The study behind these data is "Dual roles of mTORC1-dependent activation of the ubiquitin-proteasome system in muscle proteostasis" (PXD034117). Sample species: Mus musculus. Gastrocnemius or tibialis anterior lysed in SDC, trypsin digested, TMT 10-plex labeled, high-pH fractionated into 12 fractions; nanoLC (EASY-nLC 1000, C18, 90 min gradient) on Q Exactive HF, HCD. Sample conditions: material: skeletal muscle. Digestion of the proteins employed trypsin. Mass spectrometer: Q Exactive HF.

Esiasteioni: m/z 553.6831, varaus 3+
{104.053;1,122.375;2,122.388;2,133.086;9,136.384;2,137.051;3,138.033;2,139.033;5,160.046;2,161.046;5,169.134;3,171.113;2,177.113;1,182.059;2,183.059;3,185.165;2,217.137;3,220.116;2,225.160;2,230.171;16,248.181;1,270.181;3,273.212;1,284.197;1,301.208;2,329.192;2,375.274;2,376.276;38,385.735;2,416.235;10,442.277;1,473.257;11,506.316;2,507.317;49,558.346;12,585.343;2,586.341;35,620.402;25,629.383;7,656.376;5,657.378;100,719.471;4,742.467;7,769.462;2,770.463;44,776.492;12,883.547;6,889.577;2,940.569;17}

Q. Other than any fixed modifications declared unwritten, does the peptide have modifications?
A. Yes, the peptide carries a TMT 6/10/11-plex tag on the N-terminus and a TMT 6/10/11-plex tag on K12.

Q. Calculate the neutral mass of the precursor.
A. Mass (neutral) 1658.027 Da, computed as (m/z − 1.00728) × 3.

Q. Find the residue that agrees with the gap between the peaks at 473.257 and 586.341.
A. Gap: 113.084 | Match: leucine or isoleucine (L/I) | Residue mass: 113.084

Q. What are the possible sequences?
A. (tmt)-ADGLAILGVLMK(tmt)
Reliability: 99%
Alternatives: none

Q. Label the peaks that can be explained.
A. 104.05 is immonium M, 171.11 is int GL, 230.17 is whole tag, 270.18 is int LGV, 273.21 is a1, 284.20 is int ILG, 301.21 is b1, 376.28 is y1, 416.24 is b2, 473.26 is b3, 507.32 is y2, 558.35 is a4, 586.34 is b4, 620.40 is y3, 629.38 is a5, 657.38 is b5, 719.47 is y4, 742.47 is a6, 770.46 is b6, 776.49 is y5, 883.55 is b7, 889.58 is y6, 940.57 is b8

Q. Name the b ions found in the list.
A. b1, b2, b3, b4, b5, b6, b7 and b8.